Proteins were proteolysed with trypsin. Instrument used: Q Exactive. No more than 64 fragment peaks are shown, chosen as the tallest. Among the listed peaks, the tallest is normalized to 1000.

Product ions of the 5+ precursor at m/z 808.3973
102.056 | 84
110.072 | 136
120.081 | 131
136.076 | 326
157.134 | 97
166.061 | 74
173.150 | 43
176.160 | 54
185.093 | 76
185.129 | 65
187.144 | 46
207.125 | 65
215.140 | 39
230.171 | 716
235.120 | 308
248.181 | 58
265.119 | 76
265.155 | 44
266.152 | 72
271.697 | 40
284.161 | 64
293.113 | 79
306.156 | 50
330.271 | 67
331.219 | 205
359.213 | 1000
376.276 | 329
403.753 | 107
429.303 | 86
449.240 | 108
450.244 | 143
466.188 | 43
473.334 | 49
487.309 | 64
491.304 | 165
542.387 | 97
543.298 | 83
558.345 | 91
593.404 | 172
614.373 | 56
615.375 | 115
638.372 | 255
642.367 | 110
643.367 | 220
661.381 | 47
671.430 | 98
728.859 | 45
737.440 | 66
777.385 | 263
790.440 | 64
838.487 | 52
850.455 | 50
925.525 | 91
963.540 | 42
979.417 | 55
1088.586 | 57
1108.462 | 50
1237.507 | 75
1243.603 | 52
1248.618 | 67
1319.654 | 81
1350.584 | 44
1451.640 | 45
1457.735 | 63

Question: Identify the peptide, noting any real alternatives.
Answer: LAK(+229.16)EYEATLEEC(+57.02)C(+57.02)AK(+229.16)DDPHAC(+57.02)YSTVFDK(+229.16)
Posterior probability: 0.99

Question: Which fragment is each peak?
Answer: 230.171 intact tag, 376.276 y1+, 136.076 Imm-Y, 777.385 y11++, 638.372 y3+, 491.304 y2+, 110.072 Imm-H, 120.081 Imm-F, 671.430 b4+, 542.387 b3+, 157.134 a2+, 925.525 y6+, 558.345 internal-AK(+229.16)E, 102.056 Imm-E, 1319.654 y9+, 1248.618 y8+, 737.440 y4+, 185.129 b2+, 1088.586 y7+, 838.487 y5+, 306.156 internal-PHA, 728.859 y10++, 466.188 internal-PHAC(+57.02), 963.540 b6+, 271.697 b3++

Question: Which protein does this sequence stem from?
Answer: Albumin (ALB, P02769), residues 372 to 399.

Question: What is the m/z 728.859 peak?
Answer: m/z 728.859 is assigned as y10++, that is, the last 10 residues (HACYSTVFDK), charge 2+.

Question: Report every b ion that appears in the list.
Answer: b2, b3, b4 and b6.

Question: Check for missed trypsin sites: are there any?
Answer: 2, on the C-terminal side of K3 and K15.